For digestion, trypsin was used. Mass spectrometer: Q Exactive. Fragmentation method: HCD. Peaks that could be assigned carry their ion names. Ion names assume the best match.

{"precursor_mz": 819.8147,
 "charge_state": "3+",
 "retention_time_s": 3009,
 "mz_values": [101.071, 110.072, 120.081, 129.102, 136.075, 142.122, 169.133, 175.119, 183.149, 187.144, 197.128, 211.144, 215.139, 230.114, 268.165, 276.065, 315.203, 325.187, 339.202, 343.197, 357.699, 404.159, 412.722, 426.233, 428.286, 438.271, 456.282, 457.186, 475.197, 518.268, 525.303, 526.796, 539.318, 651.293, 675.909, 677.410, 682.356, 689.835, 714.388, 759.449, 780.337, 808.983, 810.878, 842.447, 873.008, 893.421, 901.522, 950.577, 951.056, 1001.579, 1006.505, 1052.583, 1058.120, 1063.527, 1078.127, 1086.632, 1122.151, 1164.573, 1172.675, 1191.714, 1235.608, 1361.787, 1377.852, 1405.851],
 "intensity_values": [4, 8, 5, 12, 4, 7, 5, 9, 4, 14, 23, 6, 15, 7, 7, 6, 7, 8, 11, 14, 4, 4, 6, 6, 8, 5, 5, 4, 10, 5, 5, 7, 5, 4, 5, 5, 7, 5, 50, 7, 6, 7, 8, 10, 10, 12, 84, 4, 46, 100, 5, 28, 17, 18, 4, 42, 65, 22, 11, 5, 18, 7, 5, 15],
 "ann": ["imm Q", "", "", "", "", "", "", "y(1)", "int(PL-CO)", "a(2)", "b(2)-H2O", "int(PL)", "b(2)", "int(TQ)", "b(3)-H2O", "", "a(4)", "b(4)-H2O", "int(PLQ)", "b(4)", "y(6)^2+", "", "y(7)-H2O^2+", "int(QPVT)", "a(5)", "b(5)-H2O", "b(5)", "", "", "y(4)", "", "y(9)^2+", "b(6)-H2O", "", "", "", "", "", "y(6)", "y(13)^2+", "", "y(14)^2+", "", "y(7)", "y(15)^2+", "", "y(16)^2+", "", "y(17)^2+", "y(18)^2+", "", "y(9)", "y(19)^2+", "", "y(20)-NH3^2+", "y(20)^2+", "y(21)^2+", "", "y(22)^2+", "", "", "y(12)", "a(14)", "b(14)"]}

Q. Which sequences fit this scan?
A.
1) LTAGLTVGQVRPLVPLQPVTQNR, 99%

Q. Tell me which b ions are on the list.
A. b2, b4, b5 and b14.

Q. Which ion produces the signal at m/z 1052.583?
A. You are looking at y(9) at m/z 1052.583, which corresponds to the last 9 residues (PLQPVTQNR), charge 1+.

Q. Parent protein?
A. Plakophilin-2 (PKP2, Q99959), residues 262 to 284.